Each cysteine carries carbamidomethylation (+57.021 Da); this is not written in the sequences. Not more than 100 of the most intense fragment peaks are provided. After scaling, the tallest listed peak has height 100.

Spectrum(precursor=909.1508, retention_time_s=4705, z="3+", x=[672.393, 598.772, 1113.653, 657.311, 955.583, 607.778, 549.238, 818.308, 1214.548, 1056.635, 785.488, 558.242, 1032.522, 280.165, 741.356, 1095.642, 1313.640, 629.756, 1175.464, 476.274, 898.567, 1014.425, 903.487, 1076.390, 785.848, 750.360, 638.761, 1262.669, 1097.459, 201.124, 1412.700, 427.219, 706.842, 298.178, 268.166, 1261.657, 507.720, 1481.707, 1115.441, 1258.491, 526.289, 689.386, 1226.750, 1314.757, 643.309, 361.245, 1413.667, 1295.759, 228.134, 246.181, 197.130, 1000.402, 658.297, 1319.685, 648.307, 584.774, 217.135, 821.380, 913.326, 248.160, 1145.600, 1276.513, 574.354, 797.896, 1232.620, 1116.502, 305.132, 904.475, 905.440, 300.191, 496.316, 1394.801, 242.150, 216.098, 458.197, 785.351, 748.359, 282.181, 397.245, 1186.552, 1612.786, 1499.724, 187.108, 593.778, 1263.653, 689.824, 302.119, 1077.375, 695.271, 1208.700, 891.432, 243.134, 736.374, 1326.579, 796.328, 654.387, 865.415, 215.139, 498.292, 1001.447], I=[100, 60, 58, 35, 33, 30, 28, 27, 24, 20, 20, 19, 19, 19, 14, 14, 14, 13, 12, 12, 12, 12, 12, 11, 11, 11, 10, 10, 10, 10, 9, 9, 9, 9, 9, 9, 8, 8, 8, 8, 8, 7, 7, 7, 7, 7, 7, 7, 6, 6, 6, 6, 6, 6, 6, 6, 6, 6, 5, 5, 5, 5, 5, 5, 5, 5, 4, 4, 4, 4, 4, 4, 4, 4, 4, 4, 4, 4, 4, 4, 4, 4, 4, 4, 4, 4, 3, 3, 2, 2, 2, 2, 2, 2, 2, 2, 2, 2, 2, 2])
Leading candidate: GREDEACPVTVVVSLGTGLIPVTEVK - high, 99%
Chemical formula: C118H201N31O40S; Error: -2.3 ppm; Intensity explained: 72%; Bonds covered: 16 of 25; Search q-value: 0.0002; From protein: phospholipase A2 (PSYICH_LOCUS9535, A0A9P0CXK7); Residues: 709-734; Protein's organism: Psylliodes chrysocephalus; Neutral mass: 2724.431 Da; Order not shown by the fragments: G1-D4, E5-C7, P8-V9, P21-V22, T23-E24, V25-K26
Interpreted peaks:
internal-VS	187.108
internal-PV	197.130
internal-VT	201.124
internal-GTG	216.098
y2	246.181
internal-PVT-H2O	280.165
internal-VTV-H2O	282.181
internal-PVT	298.178
internal-VTV	300.191
internal-PVTV	397.245
internal-PVTE	427.219
b4	458.197
y4	476.274
internal-PVTVV	496.316
b9(2+)	507.720
internal-PVTEV	526.289
b10-H2O(2+)	549.238
b10(2+)	558.242
b11-H2O(2+)	598.772
b11(2+)	607.778
b12-H2O(2+)	648.307
y6-H2O	654.387
b12(2+)	657.311
y6	672.393
b13(2+)	706.842
b14-H2O(2+)	741.356
b14(2+)	750.360
y7	785.488
b15-H2O(2+)	797.896
b7	818.308
y8	898.567
prec-NH3(3+)	903.487
b18-H2O(2+)	905.440
y9	955.583
b9	1014.425
y10	1056.635
y11-H2O	1095.642
b10-H2O	1097.459
y11	1113.653
a11	1186.552
b11	1214.548
y12	1226.750
y13-H2O	1295.759
b12	1313.640
y14-H2O	1394.801
b13	1412.700
b14-H2O	1481.707
b14	1499.724
b15	1612.786

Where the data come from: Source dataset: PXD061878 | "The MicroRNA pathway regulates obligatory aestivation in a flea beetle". This one is from Psylliodes chrysocephalus. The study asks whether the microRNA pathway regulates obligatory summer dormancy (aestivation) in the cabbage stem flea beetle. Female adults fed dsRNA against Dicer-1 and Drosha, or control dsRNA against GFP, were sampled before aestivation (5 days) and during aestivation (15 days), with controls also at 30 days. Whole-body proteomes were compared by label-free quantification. Sample details: material: whole body, adult females (pool of 4). Protease: trypsin. Run on Q Exactive, fragmented with HCD.